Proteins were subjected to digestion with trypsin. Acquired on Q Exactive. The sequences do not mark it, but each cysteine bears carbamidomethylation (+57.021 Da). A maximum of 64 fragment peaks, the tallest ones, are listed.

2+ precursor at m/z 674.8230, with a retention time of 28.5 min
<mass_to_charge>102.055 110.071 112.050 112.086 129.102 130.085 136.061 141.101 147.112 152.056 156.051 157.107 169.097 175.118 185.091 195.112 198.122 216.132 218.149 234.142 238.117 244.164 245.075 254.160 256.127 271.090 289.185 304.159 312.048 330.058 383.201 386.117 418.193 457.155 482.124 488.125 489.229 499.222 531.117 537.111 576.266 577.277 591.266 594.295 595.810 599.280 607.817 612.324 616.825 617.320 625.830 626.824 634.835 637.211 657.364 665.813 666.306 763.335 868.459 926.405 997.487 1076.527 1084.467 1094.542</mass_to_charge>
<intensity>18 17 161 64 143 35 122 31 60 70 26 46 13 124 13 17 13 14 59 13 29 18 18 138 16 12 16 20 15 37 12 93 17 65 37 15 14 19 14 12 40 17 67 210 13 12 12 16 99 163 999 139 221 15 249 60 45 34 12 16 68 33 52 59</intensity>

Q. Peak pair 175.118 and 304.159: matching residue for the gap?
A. Measured gap 129.041 versus residue mass 129.043: a match to glutamate (E).

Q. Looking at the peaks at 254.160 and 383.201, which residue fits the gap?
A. It works out to 129.041, which fits glutamate (E) (residue mass 129.043).

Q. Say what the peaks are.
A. {"y1": 175.118, "y2": 304.159, "y5": 657.364, "b2": 254.160, "b3": 383.201, "y1-H2O": 157.107, "y8-H3PO4": 868.459, "y10-H3PO4": 1094.542, "b6-H3PO4": 594.295, "prec-H3PO4 2+": 625.830, "prec-H2O 2+": 665.813, "prec-NH3 2+": 666.306, "immonium E": 102.055, "immonium R-NH3": 112.086}

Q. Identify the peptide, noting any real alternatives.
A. {"RPEAAS[+79.9663]PQKER": "99%"}